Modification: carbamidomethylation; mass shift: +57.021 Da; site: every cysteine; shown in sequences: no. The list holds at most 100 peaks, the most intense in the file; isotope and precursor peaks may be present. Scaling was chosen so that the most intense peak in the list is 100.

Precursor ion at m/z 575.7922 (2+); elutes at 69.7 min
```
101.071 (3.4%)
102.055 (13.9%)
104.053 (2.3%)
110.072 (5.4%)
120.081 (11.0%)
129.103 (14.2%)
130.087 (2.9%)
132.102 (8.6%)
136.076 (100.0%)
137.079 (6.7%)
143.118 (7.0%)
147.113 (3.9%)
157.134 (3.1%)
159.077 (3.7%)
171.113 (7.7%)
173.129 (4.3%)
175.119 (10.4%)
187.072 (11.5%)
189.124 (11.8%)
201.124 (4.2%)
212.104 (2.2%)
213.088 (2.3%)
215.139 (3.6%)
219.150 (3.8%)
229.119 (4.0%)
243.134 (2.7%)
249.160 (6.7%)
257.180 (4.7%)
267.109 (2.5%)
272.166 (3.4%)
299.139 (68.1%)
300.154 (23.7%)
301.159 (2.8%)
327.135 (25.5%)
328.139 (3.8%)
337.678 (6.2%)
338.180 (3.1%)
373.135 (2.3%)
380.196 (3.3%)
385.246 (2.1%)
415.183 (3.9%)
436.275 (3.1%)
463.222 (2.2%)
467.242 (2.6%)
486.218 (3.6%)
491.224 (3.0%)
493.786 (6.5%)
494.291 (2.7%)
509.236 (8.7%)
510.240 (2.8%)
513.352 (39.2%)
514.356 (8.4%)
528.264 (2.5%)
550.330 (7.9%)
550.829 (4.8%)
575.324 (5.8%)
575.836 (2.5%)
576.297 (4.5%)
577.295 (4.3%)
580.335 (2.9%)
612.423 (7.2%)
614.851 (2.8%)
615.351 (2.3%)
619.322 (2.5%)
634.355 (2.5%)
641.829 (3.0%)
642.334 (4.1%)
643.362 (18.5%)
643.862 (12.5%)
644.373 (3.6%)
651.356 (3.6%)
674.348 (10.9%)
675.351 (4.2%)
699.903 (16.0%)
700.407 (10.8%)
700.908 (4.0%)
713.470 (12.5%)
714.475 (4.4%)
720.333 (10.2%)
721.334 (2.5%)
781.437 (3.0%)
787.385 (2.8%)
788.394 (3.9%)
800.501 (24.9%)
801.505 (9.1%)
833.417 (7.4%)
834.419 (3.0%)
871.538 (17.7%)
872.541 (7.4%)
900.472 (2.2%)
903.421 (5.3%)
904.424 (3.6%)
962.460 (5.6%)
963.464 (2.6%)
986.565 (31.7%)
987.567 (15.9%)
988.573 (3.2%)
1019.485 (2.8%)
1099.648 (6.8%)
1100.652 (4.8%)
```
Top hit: EHLEPNLEGL 99%
Mods: none; Theoretical neutral mass: 1149.5666 Da; Error: +2.8 ppm; Explained intensity: 16%; Backbone bonds with an ion: 7 of 9; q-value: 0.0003; Measured neutral mass: 1149.570 Da
Assignments:
102.06	a1+
110.07	Imm-H
132.10	y1+
171.11	y2-H2O+
189.12	y2+
267.11	b2+
300.15	y3-H2O+
301.16	y3-H2O+ isotope
380.20	b3+
491.22	b4-H2O+
509.24	b4+
510.24	b4+ isotope
528.26	y5-NH3+
720.33	b6+
721.33	b6+ isotope
833.42	b7+
834.42	b7+ isotope
962.46	b8+
963.46	b8+ isotope
1019.49	b9+

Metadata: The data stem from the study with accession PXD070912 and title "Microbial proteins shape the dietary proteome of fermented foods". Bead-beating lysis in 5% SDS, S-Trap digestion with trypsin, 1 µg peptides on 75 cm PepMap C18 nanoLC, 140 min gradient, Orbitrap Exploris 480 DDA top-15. Experimental condition: material: tempeh; extract: SDS lysate, S-Trap tryptic peptides. Protease used: trypsin. Note that the data were acquired on Orbitrap Exploris 480 with HCD fragmentation.